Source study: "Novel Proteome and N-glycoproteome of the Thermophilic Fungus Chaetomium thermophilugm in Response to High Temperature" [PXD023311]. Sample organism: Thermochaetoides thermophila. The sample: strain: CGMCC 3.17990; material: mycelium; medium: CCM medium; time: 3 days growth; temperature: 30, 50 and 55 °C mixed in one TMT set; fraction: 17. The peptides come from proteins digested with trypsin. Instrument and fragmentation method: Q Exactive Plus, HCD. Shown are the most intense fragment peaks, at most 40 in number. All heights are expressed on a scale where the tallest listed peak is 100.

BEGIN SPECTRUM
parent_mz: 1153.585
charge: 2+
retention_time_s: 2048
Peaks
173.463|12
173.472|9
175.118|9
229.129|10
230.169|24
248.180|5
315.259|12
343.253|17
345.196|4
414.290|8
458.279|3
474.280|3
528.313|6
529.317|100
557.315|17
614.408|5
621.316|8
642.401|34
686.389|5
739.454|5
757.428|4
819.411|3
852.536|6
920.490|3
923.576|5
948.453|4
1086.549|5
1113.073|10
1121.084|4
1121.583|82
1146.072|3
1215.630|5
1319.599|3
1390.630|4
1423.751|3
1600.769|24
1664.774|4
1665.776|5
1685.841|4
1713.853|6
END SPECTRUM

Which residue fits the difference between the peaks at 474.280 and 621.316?
The match is methionine (M) with oxidation: gap 147.036, residue mass 147.035.

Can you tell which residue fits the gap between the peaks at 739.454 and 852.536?
The two peaks differ by 113.082; this matches leucine or isoleucine (L/I), residue mass 113.084.

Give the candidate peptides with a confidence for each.
[TMT6plex]-IADIPLANQEEFDM[Oxidation]WLR
Confidence: almost certain
Alternative assignments: none in contention

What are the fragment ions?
{"529.32": "b3", "1121.58": "parent-CH4SO^2", "642.40": "b4", "1600.77": "y13-CH4SO", "230.17": "cleaved tag", "557.32": "y4-CH4SO", "343.25": "b1", "315.26": "a1", "175.12": "y1", "414.29": "b2", "621.32": "y4", "852.54": "b6", "1713.85": "y14-CH4SO", "923.58": "b7", "614.41": "a4", "739.45": "b5", "1665.78": "y13 13C", "1390.63": "y11-CH4SO", "1664.77": "y13", "1685.84": "b13", "948.45": "y7-CH4SO", "819.41": "y6-CH4SO", "474.28": "y3", "1319.60": "y10-CH4SO", "1423.75": "b11"}